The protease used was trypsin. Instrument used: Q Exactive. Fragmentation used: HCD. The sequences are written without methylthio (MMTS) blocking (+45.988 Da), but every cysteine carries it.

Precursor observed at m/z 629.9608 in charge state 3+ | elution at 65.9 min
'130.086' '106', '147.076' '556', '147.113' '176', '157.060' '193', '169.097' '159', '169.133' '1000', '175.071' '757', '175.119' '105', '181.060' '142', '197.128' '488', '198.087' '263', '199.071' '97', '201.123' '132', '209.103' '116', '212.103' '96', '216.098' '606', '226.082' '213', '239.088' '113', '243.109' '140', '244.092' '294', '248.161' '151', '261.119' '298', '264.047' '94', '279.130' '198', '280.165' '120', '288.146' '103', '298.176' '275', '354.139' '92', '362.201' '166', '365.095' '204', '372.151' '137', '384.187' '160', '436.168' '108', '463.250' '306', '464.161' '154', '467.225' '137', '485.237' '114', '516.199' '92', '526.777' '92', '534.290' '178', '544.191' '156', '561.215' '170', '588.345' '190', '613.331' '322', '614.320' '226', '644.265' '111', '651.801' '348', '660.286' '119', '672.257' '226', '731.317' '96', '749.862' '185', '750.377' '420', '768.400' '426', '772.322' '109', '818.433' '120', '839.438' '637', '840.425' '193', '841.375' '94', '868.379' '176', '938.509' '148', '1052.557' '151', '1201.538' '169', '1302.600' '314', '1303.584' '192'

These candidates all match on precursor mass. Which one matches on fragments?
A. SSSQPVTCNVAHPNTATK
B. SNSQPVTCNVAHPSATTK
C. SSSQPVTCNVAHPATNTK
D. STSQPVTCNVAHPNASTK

C (SSSQPVTCNVAHPATNTK). The number of matched b and y ions is 13 for A, 2 for B, 15 for C and 2 for D.

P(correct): 99%
What each peak is: 130.086 = y1-NH3 | 147.076 = a2 | 147.113 = y1 | 157.060 = b2-H2O | 169.097 = int PA | 169.133 = int PV-CO | 175.071 = b2 | 197.128 = int PV | 198.087 = int SQ-H2O | 201.123 = int VT | 209.103 = int AH | 216.098 = int SQ | 244.092 = b3-H2O | 248.161 = y2 | 264.047 = int CN | 280.165 = int PVT-H2O | 298.176 = int PVT | 362.201 = y3 | 365.095 = int TCN | 372.151 = b4-H2O | 384.187 = int PATN | 463.250 = y4 | 464.161 = int VTCN | 485.237 = int PATNT | 526.777 = y10++ | 534.290 = y5 | 561.215 = int PVTCN | 613.331 = y6-H2O | 614.320 = y6-NH3 | 651.801 = y12++ | 660.286 = int PVTCNV | 749.862 = y14++ | 768.400 = y7 | 839.438 = y8 | 938.509 = y9 | 1052.557 = y10 | 1201.538 = y11 | 1302.600 = y12